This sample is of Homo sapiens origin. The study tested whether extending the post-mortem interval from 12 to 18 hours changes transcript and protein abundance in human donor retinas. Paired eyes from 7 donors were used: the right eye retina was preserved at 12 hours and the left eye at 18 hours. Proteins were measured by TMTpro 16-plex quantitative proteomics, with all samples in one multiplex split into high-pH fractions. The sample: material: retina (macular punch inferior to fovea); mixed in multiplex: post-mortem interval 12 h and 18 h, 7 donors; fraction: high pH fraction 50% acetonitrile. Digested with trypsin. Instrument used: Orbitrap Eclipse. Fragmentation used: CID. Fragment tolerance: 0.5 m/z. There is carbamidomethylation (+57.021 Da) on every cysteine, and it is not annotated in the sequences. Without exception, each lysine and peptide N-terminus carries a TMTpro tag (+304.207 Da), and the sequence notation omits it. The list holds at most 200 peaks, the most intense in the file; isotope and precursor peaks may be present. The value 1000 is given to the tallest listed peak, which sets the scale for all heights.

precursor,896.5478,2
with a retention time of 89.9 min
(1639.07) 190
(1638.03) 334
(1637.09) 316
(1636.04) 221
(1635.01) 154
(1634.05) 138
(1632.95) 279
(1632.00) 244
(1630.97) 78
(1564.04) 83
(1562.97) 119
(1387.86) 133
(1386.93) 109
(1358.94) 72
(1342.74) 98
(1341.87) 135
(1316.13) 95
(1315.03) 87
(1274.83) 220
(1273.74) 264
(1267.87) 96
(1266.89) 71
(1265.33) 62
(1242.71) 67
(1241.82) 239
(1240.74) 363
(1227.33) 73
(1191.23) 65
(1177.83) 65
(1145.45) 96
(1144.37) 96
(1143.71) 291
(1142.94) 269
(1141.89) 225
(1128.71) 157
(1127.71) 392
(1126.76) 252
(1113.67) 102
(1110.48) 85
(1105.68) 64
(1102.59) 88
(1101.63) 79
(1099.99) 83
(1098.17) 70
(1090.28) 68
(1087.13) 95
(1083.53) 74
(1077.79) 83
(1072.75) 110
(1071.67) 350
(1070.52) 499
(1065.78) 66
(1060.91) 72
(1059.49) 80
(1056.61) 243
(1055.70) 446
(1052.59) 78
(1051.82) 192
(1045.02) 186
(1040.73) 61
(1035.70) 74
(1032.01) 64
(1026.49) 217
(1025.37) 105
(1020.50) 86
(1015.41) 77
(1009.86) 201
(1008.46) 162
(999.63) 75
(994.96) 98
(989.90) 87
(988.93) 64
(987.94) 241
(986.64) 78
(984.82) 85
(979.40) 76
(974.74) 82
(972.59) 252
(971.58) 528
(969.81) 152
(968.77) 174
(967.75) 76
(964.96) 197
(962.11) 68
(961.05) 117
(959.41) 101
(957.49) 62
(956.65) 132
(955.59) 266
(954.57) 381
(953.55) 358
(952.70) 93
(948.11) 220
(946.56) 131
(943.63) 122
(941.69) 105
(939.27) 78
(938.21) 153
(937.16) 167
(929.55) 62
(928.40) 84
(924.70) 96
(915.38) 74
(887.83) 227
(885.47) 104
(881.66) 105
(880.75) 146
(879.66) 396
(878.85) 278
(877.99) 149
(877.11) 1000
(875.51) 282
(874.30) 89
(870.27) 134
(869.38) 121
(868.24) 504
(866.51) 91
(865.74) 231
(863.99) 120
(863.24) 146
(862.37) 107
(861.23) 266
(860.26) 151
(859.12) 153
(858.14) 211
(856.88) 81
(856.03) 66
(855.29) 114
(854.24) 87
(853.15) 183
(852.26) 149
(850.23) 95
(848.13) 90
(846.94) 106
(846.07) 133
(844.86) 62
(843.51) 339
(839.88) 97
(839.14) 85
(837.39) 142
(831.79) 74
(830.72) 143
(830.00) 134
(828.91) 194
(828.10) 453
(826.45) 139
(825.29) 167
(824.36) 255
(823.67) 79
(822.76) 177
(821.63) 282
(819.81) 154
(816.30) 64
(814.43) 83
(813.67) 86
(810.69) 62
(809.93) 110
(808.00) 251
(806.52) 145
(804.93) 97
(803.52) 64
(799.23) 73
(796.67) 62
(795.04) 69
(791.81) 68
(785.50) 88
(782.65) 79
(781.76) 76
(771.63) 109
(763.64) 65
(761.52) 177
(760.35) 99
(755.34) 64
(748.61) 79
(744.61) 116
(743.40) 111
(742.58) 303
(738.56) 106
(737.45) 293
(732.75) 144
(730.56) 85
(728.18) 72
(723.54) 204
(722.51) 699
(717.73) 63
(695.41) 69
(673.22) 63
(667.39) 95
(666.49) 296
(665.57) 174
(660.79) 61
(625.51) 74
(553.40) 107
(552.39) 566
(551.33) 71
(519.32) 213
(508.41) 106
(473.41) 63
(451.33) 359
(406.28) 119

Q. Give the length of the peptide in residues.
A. 11 residues long.

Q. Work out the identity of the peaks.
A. 451.33 -> y1, 552.39 -> y2, 665.57 -> y3, 722.51 -> y4, 821.63 -> y5, 968.77 -> y6, 1055.70 -> y7, 1126.76 -> y8, 1273.74 -> y9, 1386.93 -> y10, 406.28 -> b1, 519.32 -> b2, 666.49 -> b3, 737.45 -> b4, 971.58 -> b6, 1070.52 -> b7, 1127.71 -> b8, 1240.74 -> b9, 1341.87 -> b10, 803.52 -> y5-H2O, 806.52 -> b5-H2O, 953.55 -> b6-H2O, 887.83 -> precursor-H2O++, 553.40 -> y2 13C, 667.39 -> b3 13C, 723.54 -> y4 13C, 738.56 -> b4 13C, 822.76 -> y5 13C, 972.59 -> b6 13C, 1056.61 -> y7 13C, 1071.67 -> b7 13C, 1128.71 -> b8 13C, 1241.82 -> b9 13C, 1274.83 -> y9 13C, 1342.74 -> b10 13C

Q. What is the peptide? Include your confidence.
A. TIFASFVGITK
Probability correct: 0.99

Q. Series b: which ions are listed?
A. b1, b2, b3, b4, b6, b7, b8, b9 and b10.